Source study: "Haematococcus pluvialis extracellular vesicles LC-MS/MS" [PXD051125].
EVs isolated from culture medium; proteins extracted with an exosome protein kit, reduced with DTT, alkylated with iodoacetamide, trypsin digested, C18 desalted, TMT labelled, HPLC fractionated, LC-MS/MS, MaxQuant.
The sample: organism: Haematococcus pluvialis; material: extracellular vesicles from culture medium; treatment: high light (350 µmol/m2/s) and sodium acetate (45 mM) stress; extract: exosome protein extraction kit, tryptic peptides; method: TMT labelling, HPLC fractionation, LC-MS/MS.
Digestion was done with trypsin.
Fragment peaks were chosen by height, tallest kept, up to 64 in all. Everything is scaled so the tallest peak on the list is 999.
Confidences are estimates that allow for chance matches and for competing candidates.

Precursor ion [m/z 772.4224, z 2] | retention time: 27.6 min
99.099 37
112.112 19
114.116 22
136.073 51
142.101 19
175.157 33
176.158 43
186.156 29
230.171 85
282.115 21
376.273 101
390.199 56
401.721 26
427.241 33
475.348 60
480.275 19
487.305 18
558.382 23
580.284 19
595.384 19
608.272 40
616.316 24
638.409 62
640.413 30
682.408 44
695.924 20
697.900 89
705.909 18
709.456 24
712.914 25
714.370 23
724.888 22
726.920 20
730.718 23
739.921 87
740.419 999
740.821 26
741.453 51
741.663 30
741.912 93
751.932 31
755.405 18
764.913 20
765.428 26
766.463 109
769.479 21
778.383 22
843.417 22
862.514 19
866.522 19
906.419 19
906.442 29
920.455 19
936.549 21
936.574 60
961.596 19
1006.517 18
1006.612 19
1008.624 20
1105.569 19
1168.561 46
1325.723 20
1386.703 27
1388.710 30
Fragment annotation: 740.419 parent-CH4SO^2, 766.463 y4, 376.273 y1, 230.171 whole tag, 638.409 y3, 936.574 y6, 475.348 y2, 390.199 b1, 136.073 imm Y, 1168.561 b8, 608.272 b3, 906.442 b6, 778.383 b5, 580.284 a3
Assignment: (+229.16)-C(+57.02)M(+15.99)AAVQYVK(+229.16) - 0.99
Mods: a TMT 6/10/11-plex tag on the N-terminus, carbamidomethylation on C1, oxidation on M2 and a TMT 6/10/11-plex tag on K9
Precursor error: -0.1 ppm
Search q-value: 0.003
Precursor neutral mass: 1542.830 Da
Specificity: one end was not made by the enzyme
Residues the ladder does not order: M2-A3, A4-V5